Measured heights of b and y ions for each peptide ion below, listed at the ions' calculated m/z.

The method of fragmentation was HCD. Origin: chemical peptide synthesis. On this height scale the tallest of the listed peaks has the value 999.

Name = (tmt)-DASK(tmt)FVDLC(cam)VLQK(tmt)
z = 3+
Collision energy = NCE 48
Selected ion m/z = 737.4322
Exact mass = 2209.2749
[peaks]
345.197	619 (b(1))
376.276	589 (y(1))
416.234	220 (b(2))
430.766	220 (b(4)^2)
503.266	170 (b(3))
504.334	320 (y(2))
553.834	100 (b(6)^2)
602.352	30 (y(8)^2)
611.348	999 (b(7)^2)
617.418	240 (y(3))
667.890	110 (b(8)^2)
716.487	70 (y(4))
747.905	90 (b(9)^2)
860.524	60 (b(4))
876.517	50 (y(5))
989.602	30 (y(6))
1007.593	30 (b(5))
1104.628	10 (y(7))
1106.661	20 (b(6))
1221.688	60 (b(7))
1334.772	10 (b(8))

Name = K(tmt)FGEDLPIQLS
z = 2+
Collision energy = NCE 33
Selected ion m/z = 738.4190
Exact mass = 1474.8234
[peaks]
106.050	30 (y(1))
347.193	60 (y(3))
460.258	130 (b(6)^2)
505.334	90 (b(2))
508.784	220 (b(7)^2)
557.329	100 (y(5))
565.326	30 (b(8)^2)
629.356	80 (b(9)^2)
691.398	70 (b(4))
806.425	809 (b(5))
919.509	999 (b(6))
1016.561	30 (b(7))
1129.646	200 (b(8))
1257.704	30 (b(9))

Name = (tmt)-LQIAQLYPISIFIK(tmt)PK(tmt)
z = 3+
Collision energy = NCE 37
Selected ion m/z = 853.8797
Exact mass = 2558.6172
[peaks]
343.254	190 (b(1))
376.276	130 (y(1))
415.797	90 (y(3)^2)
471.313	390 (b(2))
473.328	999 (y(2))
545.873	200 (y(5)^2)
584.397	330 (b(3))
602.415	70 (y(6)^2)
645.931	150 (y(7)^2)
655.434	330 (b(4))
702.473	20 (y(8)^2)
751.000	370 (y(9)^2)
783.493	809 (b(5))
830.586	280 (y(3))
832.531	110 (y(10)^2)
889.073	20 (y(11)^2)
896.577	679 (b(6))
943.670	180 (y(4))
953.103	20 (y(12)^2)
988.621	30 (y(13)^2)
1044.155	140 (b(14)^2)
1045.163	50 (y(14)^2)
1059.640	579 (b(7))
1090.739	260 (y(5))
1269.777	30 (b(9))
1290.855	150 (y(7))
1356.809	30 (b(10))
1403.939	30 (y(8))
1469.893	10 (b(11))
1500.992	200 (y(9))
1616.961	20 (b(12))
1664.055	20 (y(10))

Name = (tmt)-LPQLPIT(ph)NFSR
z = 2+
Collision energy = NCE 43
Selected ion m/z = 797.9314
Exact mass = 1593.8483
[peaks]
175.119	280 (y(1))
262.151	90 (y(2))
343.254	999 (b(1))
409.219	120 (y(3))
440.307	60 (b(2))
523.262	180 (y(4))
568.366	450 (b(3))
681.450	300 (b(4))

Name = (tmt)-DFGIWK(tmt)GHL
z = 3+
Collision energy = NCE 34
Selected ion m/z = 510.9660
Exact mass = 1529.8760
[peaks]
132.102	20 (y(1))
269.161	280 (y(2))
326.182	190 (y(3))
342.224	60 (y(4)^2)
345.197	170 (b(1))
435.263	170 (y(5)^2)
491.805	10 (y(6)^2)
492.266	70 (b(2))
520.316	20 (y(7)^2)
549.287	450 (b(3))
593.850	30 (y(8)^2)
603.358	689 (b(6)^2)
631.869	999 (b(7)^2)
662.371	310 (b(4))
683.440	80 (y(4))
700.398	40 (b(8)^2)
848.450	30 (b(5))
869.519	40 (y(5))

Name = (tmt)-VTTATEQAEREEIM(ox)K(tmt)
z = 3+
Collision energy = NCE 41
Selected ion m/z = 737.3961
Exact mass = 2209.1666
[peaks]
329.239	999 (b(1))
376.276	789 (y(1))
430.286	460 (b(2))
523.311	80 (y(2))
525.794	30 (y(6)^2)
531.334	500 (b(3))
602.371	679 (b(4))
636.395	30 (y(3))
658.854	220 (b(10)^2)
703.419	619 (b(5))
723.375	170 (b(11)^2)
787.897	400 (b(12)^2)
832.461	619 (b(6))
840.427	30 (y(12)^2)
844.439	150 (b(13)^2)
894.480	80 (y(5))
941.475	40 (y(14)^2)
960.520	360 (b(7))
1031.557	200 (b(8))
1160.600	190 (b(9))
1574.786	30 (b(12))
1834.905	120 (b(14))

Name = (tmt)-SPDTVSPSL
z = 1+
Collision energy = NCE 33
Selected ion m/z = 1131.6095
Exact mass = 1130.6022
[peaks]
219.134	30 (y(2))
316.187	160 (y(3))
317.202	649 (b(1))
403.219	140 (y(4))
529.282	999 (b(3))
630.330	769 (b(4))
729.398	869 (b(5))
815.415	150 (y(8))
816.430	849 (b(6))
913.483	20 (b(7))
1000.515	80 (b(8))

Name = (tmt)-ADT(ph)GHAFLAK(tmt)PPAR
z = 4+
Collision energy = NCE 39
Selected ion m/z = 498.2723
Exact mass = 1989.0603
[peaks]
175.119	549 (y(1))
301.207	100 (b(1))
343.209	30 (y(3))
396.168	110 (b(5)^2)
399.263	120 (y(5)^2)
416.234	330 (b(2))
434.782	340 (y(6)^2)
440.262	470 (y(4))
446.273	40 (y(10)^3)
491.324	490 (y(7)^2)
563.961	40 (y(13)^3)
564.858	959 (y(8)^2)
600.377	999 (y(9)^2)
668.906	110 (y(10)^2)
797.519	40 (y(5))
868.557	60 (y(6))
981.641	30 (y(7))

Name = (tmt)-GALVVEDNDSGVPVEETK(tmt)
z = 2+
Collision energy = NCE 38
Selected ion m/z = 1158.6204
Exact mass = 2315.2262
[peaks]
287.192	160 (b(1))
358.229	599 (b(2))
376.276	370 (y(1))
471.313	999 (b(3))
477.323	390 (y(2))
570.381	959 (b(4))
606.366	270 (y(3))
669.450	370 (b(5))
702.364	20 (y(11)^2)
735.409	200 (y(4))
798.492	210 (b(6))
834.477	20 (y(5))
913.519	320 (b(7))
931.530	969 (y(6))
1027.562	50 (b(8))
1030.598	30 (y(7))
1087.620	60 (y(8))
1142.589	160 (b(9))
1174.652	140 (y(9))
1229.621	50 (b(10))
1286.643	150 (b(11))
1289.679	30 (y(10))
1385.711	160 (b(12))
1403.722	60 (y(11))
1518.749	40 (y(12))
1647.791	30 (y(13))
1710.875	10 (b(15))
1746.859	30 (y(14))

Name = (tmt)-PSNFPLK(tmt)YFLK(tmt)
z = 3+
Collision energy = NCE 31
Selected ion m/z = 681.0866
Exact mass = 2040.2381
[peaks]
376.276	490 (y(1))
414.255	110 (b(2))
489.360	390 (y(2))
528.298	290 (b(3))
578.878	320 (y(5)^2)
621.884	999 (b(7)^2)
635.420	40 (y(6)^2)
636.428	420 (y(3))
683.947	849 (y(7)^2)
703.416	609 (b(8)^2)
757.481	330 (y(8)^2)
776.950	529 (b(9)^2)
799.492	589 (y(4))
814.502	210 (y(9)^2)
833.492	390 (b(10)^2)
858.018	240 (y(10)^2)
885.503	130 (b(6))
1156.749	80 (y(5))
1366.886	100 (y(7))